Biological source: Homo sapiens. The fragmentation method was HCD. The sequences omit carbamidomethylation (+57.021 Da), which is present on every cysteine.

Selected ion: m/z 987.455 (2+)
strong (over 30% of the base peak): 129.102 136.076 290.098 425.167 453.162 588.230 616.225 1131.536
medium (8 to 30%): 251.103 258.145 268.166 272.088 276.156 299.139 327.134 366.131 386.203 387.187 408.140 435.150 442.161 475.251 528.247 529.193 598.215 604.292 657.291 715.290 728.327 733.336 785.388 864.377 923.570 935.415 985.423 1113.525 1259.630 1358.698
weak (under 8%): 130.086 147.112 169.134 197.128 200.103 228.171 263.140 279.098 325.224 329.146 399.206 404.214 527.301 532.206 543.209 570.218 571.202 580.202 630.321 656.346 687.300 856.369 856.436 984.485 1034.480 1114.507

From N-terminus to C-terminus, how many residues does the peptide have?
A total of 17 residues.

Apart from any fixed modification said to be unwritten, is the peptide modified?
No modifications to list.

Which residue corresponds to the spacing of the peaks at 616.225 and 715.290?
The step is 99.065; valine (V) has residue mass 99.068 and matches it.

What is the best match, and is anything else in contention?
1) SSDYYVKPVAMEEAQEK - high

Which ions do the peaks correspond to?
129.102 is y_1-18; 130.086 is y_1-17; 136.076 is immonium Y; 147.112 is y_1; 169.134 is internal PV-28; 197.128 is internal PV; 200.103 is internal AQ; 228.171 is internal VK; 251.103 is internal DY-28; 258.145 is y_2-18; 263.140 is internal YV; 268.166 is internal PVA; 272.088 is b_3-18; 276.156 is y_2; 279.098 is internal DY; 290.098 is b_3; 299.139 is internal YY-28; 325.224 is internal VKP; 327.134 is internal YY; 329.146 is internal EAQ; 366.131 is internal SDY; 386.203 is y_3-18; 387.187 is y_3-17; 399.206 is internal PVAM; 404.214 is y_3; 425.167 is a_4; 435.150 is b_4-18; 442.161 is internal DYY; 453.162 is b_4; 475.251 is y_4; 528.247 is internal PVAME; 529.193 is internal SDYY; 588.230 is a_5; 598.215 is b_5-18; 604.292 is y_5; 616.225 is b_5; 630.321 is y_11^2+; 657.291 is internal PVAMEE; 687.300 is a_6; 715.290 is b_6; 733.336 is y_6; 864.377 is y_7; 935.415 is y_8; 1034.480 is y_9; 1113.525 is y_10-18; 1114.507 is y_10-17; 1131.536 is y_10; 1259.630 is y_11; 1358.698 is y_12

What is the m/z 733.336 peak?
The peak at m/z 733.336 is y_6: the last 6 residues (EEAQEK), charge 1+.

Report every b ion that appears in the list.
b3, b4, b5 and b6.